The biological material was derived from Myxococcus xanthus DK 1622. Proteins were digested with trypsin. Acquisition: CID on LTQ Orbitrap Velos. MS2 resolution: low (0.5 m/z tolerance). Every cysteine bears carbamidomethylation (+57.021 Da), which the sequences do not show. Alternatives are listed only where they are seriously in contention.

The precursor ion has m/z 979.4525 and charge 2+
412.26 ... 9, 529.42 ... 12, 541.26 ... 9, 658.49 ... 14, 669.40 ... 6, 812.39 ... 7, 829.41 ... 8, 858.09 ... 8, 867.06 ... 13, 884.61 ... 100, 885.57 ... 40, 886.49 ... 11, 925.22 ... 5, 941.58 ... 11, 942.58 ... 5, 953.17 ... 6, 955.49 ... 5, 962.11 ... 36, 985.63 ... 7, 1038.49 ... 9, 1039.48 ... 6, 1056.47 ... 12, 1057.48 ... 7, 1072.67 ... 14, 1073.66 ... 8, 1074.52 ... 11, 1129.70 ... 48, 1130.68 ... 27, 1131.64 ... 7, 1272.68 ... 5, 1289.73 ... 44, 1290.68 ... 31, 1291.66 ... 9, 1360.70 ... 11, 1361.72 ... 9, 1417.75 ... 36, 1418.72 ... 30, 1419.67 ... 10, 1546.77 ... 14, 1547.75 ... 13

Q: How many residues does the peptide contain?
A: The peptide has 18 residues.

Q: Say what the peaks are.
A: 529.42 -> y_4; 658.49 -> y_5 +E; 884.61 -> y_7 +PE; 985.63 -> y_8 +T; 1072.67 -> y_9 +S; 1129.70 -> y_10 +G; 1289.73 -> y_11 +C; 1360.70 -> y_12 +A; 1417.75 -> y_13 +G; 1546.77 -> y_14 +E; 412.26 -> b_4; 541.26 -> b_5 +E; 669.40 -> b_7 +GA; 829.41 -> b_8 +C; 1074.52 -> b_11 +GST; 812.39 -> b_8-NH3; 955.49 -> b_10-H2O; 1056.47 -> b_11-H2O; 885.57 -> y_7 isotope; 1073.66 -> y_9 isotope; 1130.68 -> y_10 isotope; 1290.68 -> y_11 isotope; 1361.72 -> y_12 isotope; 1418.72 -> y_13 isotope; 1547.75 -> y_14 isotope

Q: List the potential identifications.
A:
1) PEGQEGACGSTPEEQLLR (near certain, 99%)

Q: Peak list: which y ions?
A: y4, y5, y7, y8, y9, y10, y11, y12, y13 and y14.

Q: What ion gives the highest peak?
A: Ion y_7 is the peak at m/z 884.61: the last 7 residues (PEEQLLR), charge 1+.

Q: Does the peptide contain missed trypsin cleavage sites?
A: No missed sites.